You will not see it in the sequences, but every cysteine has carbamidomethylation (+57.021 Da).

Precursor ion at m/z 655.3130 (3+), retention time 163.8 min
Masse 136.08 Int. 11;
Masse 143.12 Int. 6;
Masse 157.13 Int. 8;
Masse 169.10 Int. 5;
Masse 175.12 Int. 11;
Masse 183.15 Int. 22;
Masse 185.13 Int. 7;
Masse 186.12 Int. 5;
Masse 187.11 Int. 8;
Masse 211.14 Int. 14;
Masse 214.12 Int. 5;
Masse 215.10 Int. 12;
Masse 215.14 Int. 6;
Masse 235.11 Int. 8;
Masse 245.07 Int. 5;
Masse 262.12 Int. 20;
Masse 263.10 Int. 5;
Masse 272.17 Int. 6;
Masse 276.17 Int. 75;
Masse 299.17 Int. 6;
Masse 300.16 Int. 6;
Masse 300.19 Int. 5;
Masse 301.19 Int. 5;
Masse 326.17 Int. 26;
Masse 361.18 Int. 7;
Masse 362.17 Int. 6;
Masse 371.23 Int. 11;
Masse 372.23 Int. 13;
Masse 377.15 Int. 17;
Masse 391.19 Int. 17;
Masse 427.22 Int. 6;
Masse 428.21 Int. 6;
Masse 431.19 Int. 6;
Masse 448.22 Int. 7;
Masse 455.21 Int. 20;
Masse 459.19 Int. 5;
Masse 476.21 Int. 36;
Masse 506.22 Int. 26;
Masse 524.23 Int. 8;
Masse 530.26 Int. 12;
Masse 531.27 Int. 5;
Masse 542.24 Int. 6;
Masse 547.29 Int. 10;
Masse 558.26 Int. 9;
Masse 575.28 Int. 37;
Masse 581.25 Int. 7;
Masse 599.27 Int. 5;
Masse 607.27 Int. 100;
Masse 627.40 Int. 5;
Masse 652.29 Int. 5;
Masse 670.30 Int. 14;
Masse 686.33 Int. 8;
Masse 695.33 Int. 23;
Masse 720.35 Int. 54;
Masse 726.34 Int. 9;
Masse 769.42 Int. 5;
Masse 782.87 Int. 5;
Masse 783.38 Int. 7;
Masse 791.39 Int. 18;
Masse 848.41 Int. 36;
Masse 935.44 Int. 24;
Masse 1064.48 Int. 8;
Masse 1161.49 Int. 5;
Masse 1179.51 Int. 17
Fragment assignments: -
Possible peptides: no confident match

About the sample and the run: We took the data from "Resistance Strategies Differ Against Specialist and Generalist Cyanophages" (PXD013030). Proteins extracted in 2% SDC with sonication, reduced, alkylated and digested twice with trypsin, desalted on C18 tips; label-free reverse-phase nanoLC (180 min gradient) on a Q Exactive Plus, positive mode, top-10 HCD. Recorded for this sample: organism: Synechococcus; treatment: cyanophage infection. Protease for the digest: trypsin. Method used for fragmentation: HCD.